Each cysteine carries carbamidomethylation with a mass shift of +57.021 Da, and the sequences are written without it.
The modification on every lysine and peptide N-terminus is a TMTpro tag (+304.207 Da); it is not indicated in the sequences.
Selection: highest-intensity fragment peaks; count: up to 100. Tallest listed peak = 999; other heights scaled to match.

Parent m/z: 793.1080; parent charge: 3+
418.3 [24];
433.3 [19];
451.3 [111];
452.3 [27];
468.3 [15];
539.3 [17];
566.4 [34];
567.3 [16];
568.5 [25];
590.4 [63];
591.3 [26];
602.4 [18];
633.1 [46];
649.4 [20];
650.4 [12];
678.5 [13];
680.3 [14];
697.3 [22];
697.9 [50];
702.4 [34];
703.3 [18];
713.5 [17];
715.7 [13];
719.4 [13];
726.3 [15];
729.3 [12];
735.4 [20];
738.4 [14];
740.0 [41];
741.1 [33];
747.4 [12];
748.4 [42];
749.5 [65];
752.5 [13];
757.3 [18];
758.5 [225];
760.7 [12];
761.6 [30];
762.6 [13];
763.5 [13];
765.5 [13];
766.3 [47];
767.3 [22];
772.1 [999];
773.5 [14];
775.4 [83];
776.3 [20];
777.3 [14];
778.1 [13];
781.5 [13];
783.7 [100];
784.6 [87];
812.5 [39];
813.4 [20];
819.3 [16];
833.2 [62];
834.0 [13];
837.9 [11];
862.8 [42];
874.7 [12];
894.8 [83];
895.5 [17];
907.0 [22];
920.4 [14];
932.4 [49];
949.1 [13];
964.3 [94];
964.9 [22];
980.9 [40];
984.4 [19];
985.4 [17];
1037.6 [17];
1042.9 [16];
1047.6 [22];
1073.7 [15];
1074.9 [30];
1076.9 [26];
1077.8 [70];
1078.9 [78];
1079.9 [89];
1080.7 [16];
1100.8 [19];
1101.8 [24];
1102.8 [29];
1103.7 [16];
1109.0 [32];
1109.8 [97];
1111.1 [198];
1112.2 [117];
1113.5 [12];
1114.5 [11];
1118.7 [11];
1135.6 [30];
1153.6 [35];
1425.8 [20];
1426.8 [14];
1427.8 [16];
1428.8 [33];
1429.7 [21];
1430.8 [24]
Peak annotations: 451.3 is y1 +K, 566.4 is y2 +D, 812.5 is y4 +VM(ox), 894.8 is y10 2+, 418.3 is b1 +L, 590.4 is b3 +GD, 1135.6 is b5 +LK, 568.5 is b5 2+, 633.1 is b6 2+ +E, 783.7 is b9 2+ +EGD, 833.2 is b10 2+ +V, 964.3 is b12 2+ +M(ox)D, 452.3 is y1 isotope, 567.3 is y2 isotope, 591.3 is b3 isotope, 813.4 is y4 isotope
Suggested sequence: LGDLKEEGDVM(ox)DK
Chance of being right: 0.90
Theoretical neutral mass: 2376.3028 Da | Precursor mass error: -0.3 ppm | Backbone bonds with an ion: 8 of 12 | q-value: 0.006 | Stretches of unproven order: G2-D3, L4-K5, E7-D9

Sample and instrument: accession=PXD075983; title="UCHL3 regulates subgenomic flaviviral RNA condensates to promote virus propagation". organism=Homo sapiens. Biotin-labelled proteins captured on streptavidin magnetic beads, eluted by boiling, digested, TMT labelled, peptides fractionated; LC-MS/MS on Q Exactive Orbitrap. Conditions of this sample: strain: HEK293; material: streptavidin pulldown of cell lysate; extract: biotinylated proteins (BASU proximity labelling, streptavidin enrichment); mixed conditions: ZIKV sfRNA-BoxB or control RNA motif, Zika virus or mock infection. Digestion protease: trypsin. The mass spectrometer used was Q Exactive HF, with CID as the fragmentation method. Fragment tolerance: 0.5 m/z.